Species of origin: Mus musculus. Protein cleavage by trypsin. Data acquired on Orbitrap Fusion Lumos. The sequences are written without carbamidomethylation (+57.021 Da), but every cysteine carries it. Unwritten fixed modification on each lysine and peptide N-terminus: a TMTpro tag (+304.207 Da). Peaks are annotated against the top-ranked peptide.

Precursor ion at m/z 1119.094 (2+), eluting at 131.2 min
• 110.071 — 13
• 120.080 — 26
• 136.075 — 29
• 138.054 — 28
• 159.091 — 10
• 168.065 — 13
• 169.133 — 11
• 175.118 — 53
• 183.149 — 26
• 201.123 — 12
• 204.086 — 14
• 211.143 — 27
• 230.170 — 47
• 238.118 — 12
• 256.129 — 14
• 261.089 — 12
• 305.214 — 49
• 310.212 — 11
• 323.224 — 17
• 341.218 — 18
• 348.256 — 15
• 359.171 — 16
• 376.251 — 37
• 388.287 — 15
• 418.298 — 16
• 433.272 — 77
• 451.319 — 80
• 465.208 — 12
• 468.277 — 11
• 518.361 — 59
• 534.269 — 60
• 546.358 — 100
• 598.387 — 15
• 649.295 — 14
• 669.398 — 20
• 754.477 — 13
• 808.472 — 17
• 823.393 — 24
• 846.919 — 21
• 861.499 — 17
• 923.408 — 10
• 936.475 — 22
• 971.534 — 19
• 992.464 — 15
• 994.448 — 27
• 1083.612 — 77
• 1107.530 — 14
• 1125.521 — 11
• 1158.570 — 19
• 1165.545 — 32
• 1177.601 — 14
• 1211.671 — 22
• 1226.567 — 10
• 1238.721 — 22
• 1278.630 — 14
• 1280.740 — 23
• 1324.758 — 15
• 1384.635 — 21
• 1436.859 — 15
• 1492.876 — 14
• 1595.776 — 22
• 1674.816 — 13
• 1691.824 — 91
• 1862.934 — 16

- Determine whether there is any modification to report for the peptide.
  None.

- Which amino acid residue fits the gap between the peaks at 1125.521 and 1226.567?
  Difference 101.046, in line with threonine (T) (residue mass 101.048).

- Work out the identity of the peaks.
  immonium F = 120.080 | y1 = 175.118 | whole tag = 305.214 | a1 = 348.256 | b1 = 376.251 | b2 = 433.272 | a3 = 518.361 | y4 = 534.269 | b3 = 546.358 | y5 = 649.295 | y9 = 1125.521 | y10 = 1226.567 | y12 = 1384.635 | y15 = 1691.824

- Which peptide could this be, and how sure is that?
  #1 AGLPPLSATSFLEDLMDR (prob. 0.99)